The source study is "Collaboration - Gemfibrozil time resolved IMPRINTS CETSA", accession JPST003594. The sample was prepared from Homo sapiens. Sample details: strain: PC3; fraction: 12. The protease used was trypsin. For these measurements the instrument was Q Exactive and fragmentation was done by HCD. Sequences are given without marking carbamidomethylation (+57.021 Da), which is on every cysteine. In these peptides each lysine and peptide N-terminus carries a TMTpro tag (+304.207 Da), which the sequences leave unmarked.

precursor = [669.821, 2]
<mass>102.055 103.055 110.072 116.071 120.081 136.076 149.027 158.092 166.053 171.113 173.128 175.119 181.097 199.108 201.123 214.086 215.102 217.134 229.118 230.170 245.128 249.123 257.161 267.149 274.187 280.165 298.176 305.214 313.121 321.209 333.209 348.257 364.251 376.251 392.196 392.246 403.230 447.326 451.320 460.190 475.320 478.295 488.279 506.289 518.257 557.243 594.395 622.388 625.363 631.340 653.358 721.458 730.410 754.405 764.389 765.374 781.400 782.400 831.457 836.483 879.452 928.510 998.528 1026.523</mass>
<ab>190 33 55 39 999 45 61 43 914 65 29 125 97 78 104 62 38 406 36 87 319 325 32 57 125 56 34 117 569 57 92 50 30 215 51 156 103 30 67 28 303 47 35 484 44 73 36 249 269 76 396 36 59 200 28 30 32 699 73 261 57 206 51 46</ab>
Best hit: SNFEPFFM(ox), probability 99%
Elemental formula: C57[13C]7H88N10[15N]2O17S; Protein's organism: Homo sapiens; Observed mass: 1337.627 Da; Specificity: one end was not made by the enzyme
Assignments: 166.05 y1, 313.12 y2, 460.19 y3, 557.24 y4, 392.25 b1, 506.29 b2, 653.36 b3, 782.40 b4, 879.45 b5, 1026.52 b6, 249.12 y2-64, 488.28 b2-18, 764.39 b4-18, 765.37 b4-17, 364.25 a1, 478.30 a2, 625.36 a3, 754.41 a4, 998.53 a6, 217.13 int PF-28, 245.13 int PF, 392.20 int PFF, 102.06 E immonium, 120.08 F immonium, 305.21 cleaved tag